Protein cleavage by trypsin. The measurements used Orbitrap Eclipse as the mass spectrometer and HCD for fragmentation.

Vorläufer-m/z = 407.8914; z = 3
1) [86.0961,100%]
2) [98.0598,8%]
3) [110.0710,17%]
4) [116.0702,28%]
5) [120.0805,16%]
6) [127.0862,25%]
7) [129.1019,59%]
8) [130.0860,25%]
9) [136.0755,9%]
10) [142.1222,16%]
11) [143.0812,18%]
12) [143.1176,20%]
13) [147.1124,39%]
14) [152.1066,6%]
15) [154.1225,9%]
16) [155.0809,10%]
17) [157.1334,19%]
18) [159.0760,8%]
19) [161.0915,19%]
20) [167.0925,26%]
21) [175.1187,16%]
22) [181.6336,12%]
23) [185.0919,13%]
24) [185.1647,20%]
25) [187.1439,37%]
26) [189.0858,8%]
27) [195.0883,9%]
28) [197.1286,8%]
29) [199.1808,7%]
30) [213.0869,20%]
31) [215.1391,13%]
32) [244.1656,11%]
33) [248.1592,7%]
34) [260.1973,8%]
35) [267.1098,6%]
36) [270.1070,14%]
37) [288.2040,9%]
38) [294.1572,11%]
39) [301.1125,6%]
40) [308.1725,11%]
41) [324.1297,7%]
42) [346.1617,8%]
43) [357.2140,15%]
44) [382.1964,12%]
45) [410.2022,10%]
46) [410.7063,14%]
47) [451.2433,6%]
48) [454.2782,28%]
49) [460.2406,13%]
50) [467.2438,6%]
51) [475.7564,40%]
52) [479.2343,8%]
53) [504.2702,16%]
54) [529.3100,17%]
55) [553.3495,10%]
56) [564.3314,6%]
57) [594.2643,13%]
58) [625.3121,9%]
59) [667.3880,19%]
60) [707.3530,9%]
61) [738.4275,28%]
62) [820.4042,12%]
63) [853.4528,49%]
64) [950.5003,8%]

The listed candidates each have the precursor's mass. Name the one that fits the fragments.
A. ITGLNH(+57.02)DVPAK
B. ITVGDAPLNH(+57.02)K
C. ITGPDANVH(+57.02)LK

Selected: C, ITGPDANVH(+57.02)LK. How many b and y ions match? 5 for A, 3 for B and 11 for C.

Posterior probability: 90%
Explained peaks: Imm-L/I = 86.10, Imm-H = 110.07, int GP-28 = 127.09, y1-18 = 129.10, y1-17 = 130.09, y1 = 147.11, int GP = 155.08, int TG = 159.08, int PD-28 = 185.09, a2 = 187.14, b2-18 = 197.13, int PD = 213.09, b2 = 215.14, a3 = 244.17, y2 = 260.20, int GPD = 270.11, int VH(+57.02) = 294.16, int DAN = 301.11, int H(+57.02)L = 308.17, y3 = 454.28, y8-17(2+) = 467.24, y8(2+) = 475.76, int ANVH(+57.02) = 479.23, y9(2+) = 504.27, y4 = 553.35, y5 = 667.39, y6 = 738.43, y7 = 853.45, y8 = 950.50